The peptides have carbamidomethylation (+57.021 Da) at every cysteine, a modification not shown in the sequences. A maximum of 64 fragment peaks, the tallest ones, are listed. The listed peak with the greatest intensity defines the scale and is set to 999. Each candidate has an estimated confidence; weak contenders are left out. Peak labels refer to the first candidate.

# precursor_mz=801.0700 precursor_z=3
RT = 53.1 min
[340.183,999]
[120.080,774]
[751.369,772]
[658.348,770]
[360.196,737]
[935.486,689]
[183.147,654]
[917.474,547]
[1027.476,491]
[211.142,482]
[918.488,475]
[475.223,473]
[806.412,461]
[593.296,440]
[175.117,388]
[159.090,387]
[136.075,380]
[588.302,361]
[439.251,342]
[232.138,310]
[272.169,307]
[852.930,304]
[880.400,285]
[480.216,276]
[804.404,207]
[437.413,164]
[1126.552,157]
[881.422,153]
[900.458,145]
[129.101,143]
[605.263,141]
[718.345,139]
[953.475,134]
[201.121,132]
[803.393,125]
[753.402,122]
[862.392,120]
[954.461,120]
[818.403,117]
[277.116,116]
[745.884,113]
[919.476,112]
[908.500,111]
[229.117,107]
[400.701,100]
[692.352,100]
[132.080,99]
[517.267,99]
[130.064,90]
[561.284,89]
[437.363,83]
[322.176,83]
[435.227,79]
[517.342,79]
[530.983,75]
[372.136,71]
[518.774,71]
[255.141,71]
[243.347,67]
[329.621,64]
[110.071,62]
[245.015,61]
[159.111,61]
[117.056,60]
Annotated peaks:
  110.07 immonium H
  120.08 immonium F
  136.08 immonium Y
  175.12 y1
  183.15 internal PL-CO
  201.12 internal TV
  211.14 internal PL
  229.12 internal DI
  232.14 y2
  277.12 internal FE
  322.18 internal PLE-H2O
  340.18 internal PLE
  360.20 y3
  439.25 internal VPLE
  475.22 y4
  588.30 y5
  605.26 b5-NH3
  718.35 b6-NH3
  751.37 y6
  818.40 b7-H2O
  862.39 y7-H2O
  880.40 y7
  917.47 b8-H2O
  935.49 b8
  1027.48 y8
  1126.55 y9
Leading candidate: QQLHDITVPLEVFEYIDQGR with an M+1 precursor, 0.90
PTMs: none; Formula: C108H166N28O34; Calculated mass: 2399.2121 Da; Taxon: Homo sapiens

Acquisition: The sample was obtained from Homo sapiens. The peptides come from proteins digested with trypsin. Fragmented by HCD.